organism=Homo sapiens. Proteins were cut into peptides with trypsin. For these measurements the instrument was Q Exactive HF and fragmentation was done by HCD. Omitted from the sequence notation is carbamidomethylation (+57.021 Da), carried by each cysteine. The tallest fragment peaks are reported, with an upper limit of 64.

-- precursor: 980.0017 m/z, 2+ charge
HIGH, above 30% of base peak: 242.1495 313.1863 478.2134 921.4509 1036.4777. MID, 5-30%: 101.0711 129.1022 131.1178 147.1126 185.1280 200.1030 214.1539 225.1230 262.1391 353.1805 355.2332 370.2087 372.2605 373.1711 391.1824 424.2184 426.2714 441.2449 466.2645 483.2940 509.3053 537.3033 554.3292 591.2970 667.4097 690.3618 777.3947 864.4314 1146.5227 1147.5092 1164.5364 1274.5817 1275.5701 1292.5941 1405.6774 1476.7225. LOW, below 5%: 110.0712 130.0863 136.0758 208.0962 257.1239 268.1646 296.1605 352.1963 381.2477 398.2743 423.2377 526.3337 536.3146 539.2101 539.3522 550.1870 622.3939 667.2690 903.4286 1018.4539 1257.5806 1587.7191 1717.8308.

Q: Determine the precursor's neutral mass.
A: It comes to 1957.989 Da, via (m/z − 1.00728) × 2.

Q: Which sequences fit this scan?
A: LQLQALQQN(deam)GSSVLSEDK (firm)

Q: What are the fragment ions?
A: immonium Q 101.0711, y1-H2O 129.1022, y1-NH3 130.0863, y1 147.1126, AL internal 185.1280, QA internal 200.1030, a2 214.1539, b2-NH3 225.1230, b2 242.1495, QQ internal 257.1239, y2 262.1391, LQA internal 313.1863, b3 355.2332, QLQ internal 370.2087, y3-H2O 373.1711, y3 391.1824, LQAL internal 426.2714, QLQA internal 441.2449, b4-NH3 466.2645, y4 478.2134, b4 483.2940, a5 526.3337, b5-H2O 536.3146, b5-NH3 537.3033, b5 554.3292, y5 591.2970, b6 667.4097, y6 690.3618, y7 777.3947, y8 864.4314, y9 921.4509, y10 1036.4777, y11-H2O 1146.5227, y11-NH3 1147.5092, y11 1164.5364, y12-H2O 1274.5817, y12-NH3 1275.5701, y12 1292.5941, y13 1405.6774, y14 1476.7225